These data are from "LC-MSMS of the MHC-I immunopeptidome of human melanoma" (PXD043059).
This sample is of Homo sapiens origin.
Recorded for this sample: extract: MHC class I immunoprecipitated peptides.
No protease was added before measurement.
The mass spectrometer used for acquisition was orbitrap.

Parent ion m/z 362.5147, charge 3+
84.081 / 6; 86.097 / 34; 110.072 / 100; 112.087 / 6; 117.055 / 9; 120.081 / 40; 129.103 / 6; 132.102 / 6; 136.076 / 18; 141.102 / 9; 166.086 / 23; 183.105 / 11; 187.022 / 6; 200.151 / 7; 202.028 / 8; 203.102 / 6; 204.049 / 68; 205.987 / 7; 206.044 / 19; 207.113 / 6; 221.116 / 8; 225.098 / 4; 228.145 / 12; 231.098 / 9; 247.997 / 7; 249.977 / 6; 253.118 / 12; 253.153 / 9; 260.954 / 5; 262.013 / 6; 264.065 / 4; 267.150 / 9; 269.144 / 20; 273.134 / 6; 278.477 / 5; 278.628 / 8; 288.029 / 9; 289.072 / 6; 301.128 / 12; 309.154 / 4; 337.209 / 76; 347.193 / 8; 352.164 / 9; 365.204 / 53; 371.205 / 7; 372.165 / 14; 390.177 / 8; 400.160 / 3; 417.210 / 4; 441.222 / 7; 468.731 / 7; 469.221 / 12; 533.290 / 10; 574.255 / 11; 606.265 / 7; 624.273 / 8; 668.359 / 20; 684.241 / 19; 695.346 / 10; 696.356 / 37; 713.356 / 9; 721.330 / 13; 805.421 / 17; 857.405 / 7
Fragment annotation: 166.086 y1, 253.118 y2, 390.177 y3, 624.273 y5, 721.330 y6, 228.145 b2, 365.204 b3, 183.105 b3(2+), 533.290 b5, 267.150 b5(2+), 696.356 b6, 417.210 b7(2+), 372.165 y3-H2O, 606.265 y5-H2O, 352.164 y6-H2O(2+), 347.193 b3-H2O, 200.151 a2, 337.209 a3, 668.359 a6, 225.098 int(HS), 273.134 int(YH-CO), 301.128 int(YH), 469.221 int(HPAY), 110.072 H immonium, 112.087 R-NH3 immonium, 120.081 F immonium, 136.076 Y immonium
Sequences that fit:
- RAHPAYHSF [high, 99%]
Explained intensity: 58%; Bond coverage: 7 of 8; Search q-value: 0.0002; Taxon: Homo sapiens